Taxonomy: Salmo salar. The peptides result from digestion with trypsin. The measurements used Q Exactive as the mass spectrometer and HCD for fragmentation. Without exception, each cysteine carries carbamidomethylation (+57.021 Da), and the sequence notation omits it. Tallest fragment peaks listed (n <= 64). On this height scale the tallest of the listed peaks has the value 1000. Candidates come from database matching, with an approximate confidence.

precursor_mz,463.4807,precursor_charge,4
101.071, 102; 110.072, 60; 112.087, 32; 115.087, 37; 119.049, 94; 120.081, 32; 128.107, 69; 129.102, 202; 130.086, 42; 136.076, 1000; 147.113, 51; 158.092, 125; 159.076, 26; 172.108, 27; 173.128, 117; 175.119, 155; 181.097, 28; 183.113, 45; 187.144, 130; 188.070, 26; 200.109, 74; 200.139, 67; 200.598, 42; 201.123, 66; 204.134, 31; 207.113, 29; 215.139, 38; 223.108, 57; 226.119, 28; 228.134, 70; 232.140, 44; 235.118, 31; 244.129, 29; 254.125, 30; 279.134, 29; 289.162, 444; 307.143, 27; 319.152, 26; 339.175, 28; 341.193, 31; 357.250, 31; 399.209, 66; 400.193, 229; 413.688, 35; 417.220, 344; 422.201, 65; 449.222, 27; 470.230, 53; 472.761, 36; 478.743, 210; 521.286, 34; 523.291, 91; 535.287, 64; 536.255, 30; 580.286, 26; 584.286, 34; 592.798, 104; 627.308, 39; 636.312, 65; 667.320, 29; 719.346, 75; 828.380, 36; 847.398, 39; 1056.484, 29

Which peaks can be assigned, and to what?
  175.119 y1
  232.140 y2
  289.162 y3
  417.220 y4
  580.286 y5
  667.320 y6
  244.129 b2
  422.201 b7²⁺
  478.743 b8²⁺
  535.287 b9²⁺
  592.798 b10²⁺
  636.312 b11²⁺
  158.092 y1-NH3
  399.209 y4-H2O
  400.193 y4-NH3
  200.598 y4-NH3²⁺
  226.119 b2-H2O
  413.688 b7-NH3²⁺
  470.230 b8-NH3²⁺
  584.286 b10-NH3²⁺
  627.308 b11-H2O²⁺
  101.071 imm. Q
  112.087 imm. R-NH3
  136.076 imm. Y

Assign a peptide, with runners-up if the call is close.
1. KDGREQELIDSYQGGR | 0.99

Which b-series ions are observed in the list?
b2, b7, b8, b9, b10 and b11.

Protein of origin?
Prothrombin (LOC106561958, A0A1S3KUC3), residues 345 to 360; number of other genes with the same peptide: 1.